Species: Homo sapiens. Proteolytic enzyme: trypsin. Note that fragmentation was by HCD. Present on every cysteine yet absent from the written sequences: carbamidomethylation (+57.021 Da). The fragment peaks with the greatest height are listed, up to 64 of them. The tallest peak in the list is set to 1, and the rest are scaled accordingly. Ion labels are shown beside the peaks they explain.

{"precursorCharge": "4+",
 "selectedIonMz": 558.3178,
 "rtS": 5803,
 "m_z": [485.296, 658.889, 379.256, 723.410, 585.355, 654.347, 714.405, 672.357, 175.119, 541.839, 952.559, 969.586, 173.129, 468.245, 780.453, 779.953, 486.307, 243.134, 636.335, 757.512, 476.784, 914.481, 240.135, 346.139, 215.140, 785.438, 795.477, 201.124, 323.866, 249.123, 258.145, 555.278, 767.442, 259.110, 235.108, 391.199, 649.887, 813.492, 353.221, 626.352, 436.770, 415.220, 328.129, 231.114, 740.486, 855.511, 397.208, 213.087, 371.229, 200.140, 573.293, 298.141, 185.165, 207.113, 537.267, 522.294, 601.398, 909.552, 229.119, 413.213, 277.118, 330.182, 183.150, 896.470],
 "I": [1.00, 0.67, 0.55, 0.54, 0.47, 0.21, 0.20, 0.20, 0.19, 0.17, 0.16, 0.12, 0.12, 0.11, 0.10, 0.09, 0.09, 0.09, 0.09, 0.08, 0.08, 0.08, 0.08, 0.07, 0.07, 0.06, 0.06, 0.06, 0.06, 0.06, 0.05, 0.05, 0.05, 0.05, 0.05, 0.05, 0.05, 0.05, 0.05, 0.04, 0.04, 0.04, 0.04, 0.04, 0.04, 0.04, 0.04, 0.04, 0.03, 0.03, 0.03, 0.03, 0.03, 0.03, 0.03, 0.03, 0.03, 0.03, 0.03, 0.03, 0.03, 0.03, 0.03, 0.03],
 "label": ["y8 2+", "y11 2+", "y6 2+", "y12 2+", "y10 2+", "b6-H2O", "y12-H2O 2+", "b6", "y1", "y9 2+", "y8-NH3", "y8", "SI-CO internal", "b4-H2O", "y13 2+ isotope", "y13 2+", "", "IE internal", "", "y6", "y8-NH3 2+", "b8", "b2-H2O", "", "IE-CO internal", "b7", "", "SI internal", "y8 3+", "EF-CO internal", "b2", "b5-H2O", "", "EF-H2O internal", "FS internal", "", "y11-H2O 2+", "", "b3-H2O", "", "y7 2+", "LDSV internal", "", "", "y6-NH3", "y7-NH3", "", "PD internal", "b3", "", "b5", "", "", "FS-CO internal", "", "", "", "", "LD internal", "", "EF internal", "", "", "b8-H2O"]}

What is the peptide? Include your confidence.
- EKLDSVIEFSIPDSLLIRR, probability 99%

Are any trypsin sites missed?
2 missed, following K2 and R18.

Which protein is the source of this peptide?
Adenylate kinase 2, mitochondrial (AK2, P54819), residues 120 to 138.

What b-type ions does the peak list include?
b2, b3, b5, b6, b7 and b8.